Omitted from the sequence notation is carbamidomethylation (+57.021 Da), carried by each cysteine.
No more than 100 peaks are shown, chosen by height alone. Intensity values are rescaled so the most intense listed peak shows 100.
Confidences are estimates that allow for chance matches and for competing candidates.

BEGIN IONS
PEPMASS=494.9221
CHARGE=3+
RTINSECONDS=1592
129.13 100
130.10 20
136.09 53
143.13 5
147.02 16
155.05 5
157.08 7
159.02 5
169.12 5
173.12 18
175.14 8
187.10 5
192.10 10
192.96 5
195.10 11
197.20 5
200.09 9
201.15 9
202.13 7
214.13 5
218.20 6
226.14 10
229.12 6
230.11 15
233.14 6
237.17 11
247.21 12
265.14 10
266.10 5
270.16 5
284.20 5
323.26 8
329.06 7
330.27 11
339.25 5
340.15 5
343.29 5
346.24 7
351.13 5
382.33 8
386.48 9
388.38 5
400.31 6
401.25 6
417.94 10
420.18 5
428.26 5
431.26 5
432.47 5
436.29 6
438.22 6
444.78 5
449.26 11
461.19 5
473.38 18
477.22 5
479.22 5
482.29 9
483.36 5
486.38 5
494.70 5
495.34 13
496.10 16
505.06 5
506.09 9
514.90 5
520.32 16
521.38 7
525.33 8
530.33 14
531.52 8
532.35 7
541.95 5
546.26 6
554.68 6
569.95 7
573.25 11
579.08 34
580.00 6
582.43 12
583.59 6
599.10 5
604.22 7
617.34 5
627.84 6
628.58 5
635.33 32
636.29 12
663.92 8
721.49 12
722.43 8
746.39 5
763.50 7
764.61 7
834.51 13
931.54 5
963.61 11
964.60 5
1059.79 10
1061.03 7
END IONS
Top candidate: GVYTVEAKN[+0.9840]ASGSAK (very likely, 95%)
Modified residues: deamidation on N9
Elemental formula: C63H103N17O24
Error: +5.6 ppm
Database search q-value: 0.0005
Fragment assignments: 129.13 = a2 or y1-H2O | 136.09 = imm(Y) | 147.02 = y1 | 157.08 = b2 | 200.09 = y2-H2O | 218.20 = y2 | 382.33 = y8 2+ | 417.94 = y9 2+ | 431.26 = y5-H2O | 449.26 = y5 | 473.38 = b9-H2O 2+ or y10-H2O 2+ | 482.29 = y10 2+ or b9 2+ | 520.32 = y6 or b5 | 582.43 = y12 2+ | 635.33 = y7 | 636.29 = y7 isotope | 663.92 = y13 2+ | 763.50 = y8 | 834.51 = y9 | 963.61 = y10 or b9

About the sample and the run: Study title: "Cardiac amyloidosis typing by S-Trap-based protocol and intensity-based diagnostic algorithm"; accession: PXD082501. The sample was prepared from Homo sapiens. Conditions of this sample: material: endomyocardial biopsy, amyloid-rich microdissected area; clinical group: cardiac amyloidosis; extract: S-Trap tryptic digest. Digested with trypsin. The instrument in this experiment was Orbitrap Fusion; ions were fragmented by HCD. Low-resolution MS/MS; allow 0.5 m/z on fragment masses.